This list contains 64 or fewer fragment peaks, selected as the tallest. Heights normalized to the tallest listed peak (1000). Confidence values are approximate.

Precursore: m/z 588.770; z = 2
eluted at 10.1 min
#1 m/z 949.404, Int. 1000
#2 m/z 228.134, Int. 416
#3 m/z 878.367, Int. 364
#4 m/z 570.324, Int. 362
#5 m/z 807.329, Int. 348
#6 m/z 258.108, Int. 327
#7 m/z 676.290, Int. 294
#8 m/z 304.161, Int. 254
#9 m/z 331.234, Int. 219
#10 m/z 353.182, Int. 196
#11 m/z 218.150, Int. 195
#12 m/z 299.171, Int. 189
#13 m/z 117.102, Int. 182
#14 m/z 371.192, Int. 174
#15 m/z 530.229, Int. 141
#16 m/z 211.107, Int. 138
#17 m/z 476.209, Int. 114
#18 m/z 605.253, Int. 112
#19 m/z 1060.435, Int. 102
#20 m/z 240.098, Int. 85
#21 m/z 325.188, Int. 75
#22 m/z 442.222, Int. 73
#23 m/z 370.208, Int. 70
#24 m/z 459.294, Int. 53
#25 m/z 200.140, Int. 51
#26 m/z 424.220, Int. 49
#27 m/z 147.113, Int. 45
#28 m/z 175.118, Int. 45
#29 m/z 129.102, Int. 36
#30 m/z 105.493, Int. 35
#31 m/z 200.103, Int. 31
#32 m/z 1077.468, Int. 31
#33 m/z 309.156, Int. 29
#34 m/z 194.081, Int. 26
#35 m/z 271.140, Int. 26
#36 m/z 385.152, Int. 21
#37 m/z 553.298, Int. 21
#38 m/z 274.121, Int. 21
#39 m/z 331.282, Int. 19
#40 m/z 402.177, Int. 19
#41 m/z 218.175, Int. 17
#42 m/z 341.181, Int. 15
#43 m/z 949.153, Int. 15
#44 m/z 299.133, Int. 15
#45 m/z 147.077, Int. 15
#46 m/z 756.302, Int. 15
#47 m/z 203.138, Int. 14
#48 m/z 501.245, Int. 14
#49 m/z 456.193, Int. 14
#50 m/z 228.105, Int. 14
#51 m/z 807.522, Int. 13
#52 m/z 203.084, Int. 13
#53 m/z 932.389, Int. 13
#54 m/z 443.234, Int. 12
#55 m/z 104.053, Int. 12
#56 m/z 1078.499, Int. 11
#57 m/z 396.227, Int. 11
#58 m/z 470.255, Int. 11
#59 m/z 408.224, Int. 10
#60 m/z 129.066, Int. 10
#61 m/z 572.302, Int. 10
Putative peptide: VQAAMAEGDER
Conf.: 99%
Modifications: none; Formula: C46H77N15O19S; Explained intensity: 70%; Bond coverage: 9 of 10; Protein match: ROK family protein (Amuc_0590, B2UPF0); Measured neutral mass: 1175.525 Da; Order taken from the database: G8-D9
Marked peaks: 175.118 y1+ +R; 304.161 y2+ +E; 476.209 y4+ +GD; 605.253 y5+ +E; 676.290 y6+ +A; 807.329 y7+ +M; 878.367 y8+ +A; 949.404 y9+ +A; 1077.468 y10+ +Q; 228.134 b2+ +VQ; 299.171 b3+ +A; 370.208 b4+ +A; 501.245 b5+ +M; 1060.435 y10-NH3+; 530.229 y10-H2O++; 211.107 b2-NH3+; 353.182 b4-NH3+; 200.140 a2+; 200.103 int. QA; 203.084 int. AM; 240.098 int. AEG-H2O; 258.108 int. AEG; 271.140 int. QAA; 274.121 int. AAM; 104.053 imm M

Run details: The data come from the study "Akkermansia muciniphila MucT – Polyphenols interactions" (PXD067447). This sample is of Akkermansia muciniphila ATCC BAA-835 origin. Enzyme: trypsin. The peptide ions were fragmented by HCD; the mass spectrometer was Orbitrap Exploris 480.